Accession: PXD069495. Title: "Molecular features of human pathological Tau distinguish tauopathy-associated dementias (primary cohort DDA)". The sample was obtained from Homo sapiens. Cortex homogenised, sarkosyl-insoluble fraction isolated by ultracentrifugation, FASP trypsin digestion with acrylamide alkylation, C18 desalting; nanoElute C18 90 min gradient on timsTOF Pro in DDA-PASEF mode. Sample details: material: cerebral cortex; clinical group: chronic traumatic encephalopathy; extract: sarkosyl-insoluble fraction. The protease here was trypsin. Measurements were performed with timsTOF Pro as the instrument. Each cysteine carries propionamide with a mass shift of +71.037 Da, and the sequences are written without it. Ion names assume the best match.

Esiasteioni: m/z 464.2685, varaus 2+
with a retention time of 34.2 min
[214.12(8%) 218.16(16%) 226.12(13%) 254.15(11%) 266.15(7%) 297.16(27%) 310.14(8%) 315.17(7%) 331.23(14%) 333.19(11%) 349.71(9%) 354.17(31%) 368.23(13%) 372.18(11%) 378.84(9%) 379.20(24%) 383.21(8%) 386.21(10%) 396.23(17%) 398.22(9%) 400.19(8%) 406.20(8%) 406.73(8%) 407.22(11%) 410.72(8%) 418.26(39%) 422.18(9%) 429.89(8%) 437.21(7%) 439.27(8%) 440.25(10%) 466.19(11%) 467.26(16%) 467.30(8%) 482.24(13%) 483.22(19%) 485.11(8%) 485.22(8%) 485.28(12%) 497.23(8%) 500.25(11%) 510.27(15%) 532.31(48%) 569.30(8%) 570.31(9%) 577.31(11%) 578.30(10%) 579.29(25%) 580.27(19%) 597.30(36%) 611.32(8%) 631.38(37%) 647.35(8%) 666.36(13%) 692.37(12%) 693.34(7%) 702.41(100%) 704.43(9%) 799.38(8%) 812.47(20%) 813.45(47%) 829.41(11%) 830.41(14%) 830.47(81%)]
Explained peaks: y3 at 331.23; y4 at 418.26; y5 at 532.31; y6 at 631.38; y7 at 702.41; y8 at 830.47; b2 at 226.12; b3 at 297.16; b4 at 396.23; b5 at 510.27; b6 at 597.30; y8-H2O at 812.47; y8-NH3 at 813.45; y8-H2O++ at 406.73; y8-NH3++ at 407.22; b4-NH3 at 379.20; b6-H2O at 579.29; b6-NH3 at 580.27; b7-H2O at 692.37; internal-VN at 214.12; internal-NSIA at 386.21
Match: PQAVNSIAK (confidence 0.99)
Mods: none
Chemical formula: C40H70N12O13
Mass error: +4.2 ppm
Cleavages seen: 6 of 8
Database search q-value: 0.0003
Organism: Homo sapiens
Precursor neutral mass: 926.522 Da
Specificity: one end was not made by the enzyme
Residues whose order the peaks leave open: I7-K9